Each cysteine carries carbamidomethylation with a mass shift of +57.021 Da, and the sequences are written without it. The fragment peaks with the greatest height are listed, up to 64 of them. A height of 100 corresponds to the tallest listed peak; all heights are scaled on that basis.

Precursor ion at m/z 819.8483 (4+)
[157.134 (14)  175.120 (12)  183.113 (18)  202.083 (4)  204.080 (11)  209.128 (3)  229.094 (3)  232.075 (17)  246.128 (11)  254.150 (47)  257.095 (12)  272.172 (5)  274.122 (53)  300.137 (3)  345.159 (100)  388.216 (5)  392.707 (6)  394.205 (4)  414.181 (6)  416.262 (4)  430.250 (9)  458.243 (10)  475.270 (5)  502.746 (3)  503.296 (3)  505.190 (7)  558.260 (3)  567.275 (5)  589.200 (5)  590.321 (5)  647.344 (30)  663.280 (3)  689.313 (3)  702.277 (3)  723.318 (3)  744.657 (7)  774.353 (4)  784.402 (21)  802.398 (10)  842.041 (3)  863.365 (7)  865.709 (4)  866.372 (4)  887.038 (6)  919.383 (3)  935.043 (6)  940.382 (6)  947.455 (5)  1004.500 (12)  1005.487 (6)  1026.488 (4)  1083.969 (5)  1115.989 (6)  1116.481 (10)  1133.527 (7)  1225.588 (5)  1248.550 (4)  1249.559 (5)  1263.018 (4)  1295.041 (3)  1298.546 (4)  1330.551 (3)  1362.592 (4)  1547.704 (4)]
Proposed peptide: LCALCAGGNEPAHM[Oxidation]CAANNDEGYHGSSGALR (prob. 0.99)
Formula: C130H202N44O48S4
Theoretical neutral mass: 3275.3601 Da
Intensity explained: 66%
Cleavages seen: 18 of 30
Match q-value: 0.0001
Measured neutral mass: 3275.364 Da
Peak labels: 175.120 -> y1, 204.080 -> CA-CO internal, 229.094 -> NN internal, 232.075 -> CA internal, 246.128 -> a2, 274.122 -> b2, 345.159 -> b3, 392.707 -> y8^2+, 416.262 -> y4, 430.250 -> a4, 458.243 -> b4, 502.746 -> y10^2+, 503.296 -> y5, 505.190 -> CALC internal, 558.260 -> y11-H2O^2+, 567.275 -> y11^2+, 590.321 -> y6, 647.344 -> y7, 689.313 -> b6, 774.353 -> y15^2+, 784.402 -> y8, 863.365 -> y25^3+, 887.038 -> y26^3+, 940.382 -> y27^3+, 947.455 -> y9, 1004.500 -> y10, 1083.969 -> y21-CH4SO^2+, 1115.989 -> y21^2+, 1116.481 -> y21^2+ iso1, 1133.527 -> y11, 1248.550 -> y12, 1249.559 -> y12 iso1, 1362.592 -> y13, 1547.704 -> y15

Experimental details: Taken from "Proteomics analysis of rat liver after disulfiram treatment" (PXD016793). The sample was obtained from Rattus norvegicus. Conditions of this sample: strain: Sprague-Dawley; material: liver; treatment: disulfiram; dose: 100 mg/kg body weight; medium: standard diet; time: 12 weeks. Protease used: trypsin. The peptide ions were fragmented by HCD; the mass spectrometer was Q Exactive.